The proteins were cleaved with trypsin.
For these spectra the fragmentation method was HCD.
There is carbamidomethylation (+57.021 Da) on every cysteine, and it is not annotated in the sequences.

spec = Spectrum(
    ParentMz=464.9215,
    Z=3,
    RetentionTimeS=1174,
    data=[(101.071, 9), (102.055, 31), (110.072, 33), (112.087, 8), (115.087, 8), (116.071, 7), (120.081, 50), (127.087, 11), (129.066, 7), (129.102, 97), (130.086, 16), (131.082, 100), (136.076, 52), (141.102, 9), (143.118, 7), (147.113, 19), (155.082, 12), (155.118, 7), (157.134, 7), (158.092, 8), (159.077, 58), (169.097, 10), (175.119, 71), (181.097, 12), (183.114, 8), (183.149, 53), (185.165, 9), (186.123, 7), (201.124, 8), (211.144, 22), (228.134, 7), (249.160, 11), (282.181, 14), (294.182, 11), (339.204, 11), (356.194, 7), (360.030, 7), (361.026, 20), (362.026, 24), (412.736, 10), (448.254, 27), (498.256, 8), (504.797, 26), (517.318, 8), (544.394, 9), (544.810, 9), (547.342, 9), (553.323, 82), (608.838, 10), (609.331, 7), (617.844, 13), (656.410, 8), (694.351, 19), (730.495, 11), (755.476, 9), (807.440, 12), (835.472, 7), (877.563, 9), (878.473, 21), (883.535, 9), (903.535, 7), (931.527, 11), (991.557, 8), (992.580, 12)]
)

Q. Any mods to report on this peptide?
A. No modification to report.

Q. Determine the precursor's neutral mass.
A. It is 1391.743 Da, since (m/z − 1.00728) × 3 gives that value.

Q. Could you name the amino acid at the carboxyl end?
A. R (arginine).

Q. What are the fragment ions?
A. 175.12 = y(1) +R; 356.19 = y(5)²⁺; 412.74 = y(6)²⁺ +L; 504.80 = y(8)²⁺ +LA; 553.32 = y(9)²⁺ +P; 617.84 = y(10)²⁺ +E; 159.08 = b(2) +SA; 498.26 = b(5) +EPL; 448.25 = b(9)²⁺; 158.09 = y(1)-NH3; 694.35 = y(5)-NH3; 807.44 = y(6)-NH3; 991.56 = y(8)-NH3; 544.81 = y(9)-NH3²⁺; 608.84 = y(10)-H2O²⁺; 609.33 = y(10)-NH3²⁺; 878.47 = b(9)-NH3; 131.08 = a(2); 183.15 = int PL-CO; 211.14 = int PL; 282.18 = int PLA; 102.06 = Imm-E; 110.07 = Imm-H; 112.09 = Imm-R-NH3

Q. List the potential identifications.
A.
* SAEPLALGRWHR, 99%

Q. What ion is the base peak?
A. You are looking at a(2) at m/z 131.082, which corresponds to the first 2 residues (SA), charge 1+, minus CO.

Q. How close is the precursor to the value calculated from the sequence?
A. Theoretical m/z = 464.9213, thus error = +0.3 ppm.

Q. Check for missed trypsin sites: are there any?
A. The number of missed sites is 1: after R9.